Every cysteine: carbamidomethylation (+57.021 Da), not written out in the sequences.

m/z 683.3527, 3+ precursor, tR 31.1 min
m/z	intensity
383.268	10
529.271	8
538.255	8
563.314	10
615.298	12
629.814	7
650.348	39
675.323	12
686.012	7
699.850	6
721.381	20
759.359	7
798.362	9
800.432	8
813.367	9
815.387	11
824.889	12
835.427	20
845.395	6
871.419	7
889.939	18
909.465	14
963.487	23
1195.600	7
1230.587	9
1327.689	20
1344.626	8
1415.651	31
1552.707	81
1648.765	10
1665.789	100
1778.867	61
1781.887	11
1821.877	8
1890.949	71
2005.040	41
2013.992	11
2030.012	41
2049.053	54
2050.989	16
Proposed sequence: [+43.0058]-ILILHADHEQNASTSTVR, fair, 80%
Measured neutral mass: 2047.036 Da
Fragment ions: y15 = 1665.789 | y14 = 1552.707 | y16 = 1778.867 | y6 = 650.348 | y13 = 1415.651 | y9 = 963.487 | y7 = 721.381 | y8 = 835.427 | b11 = 1327.689 | y16++ = 889.939 | y11++ = 615.298 | y15-NH3++ = 824.889 | y5 = 563.314 | b3 = 383.268 | y15-NH3 = 1648.765 | y12 = 1344.626 | y10-NH3++ = 538.255 | b10-H2O = 1195.600 | b12++ = 699.850

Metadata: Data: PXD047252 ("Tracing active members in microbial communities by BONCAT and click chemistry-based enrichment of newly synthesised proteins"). The study's record names Saccharomyces cerevisiae and Escherichia coli str. K-12 substr. W3110. Conditions of this sample: extract: newly synthesised protein eluate (amino acid-blocked streptavidin beads). The peptides result from digestion with trypsin. Which instrument? Bruker Daltonics timsTOF series.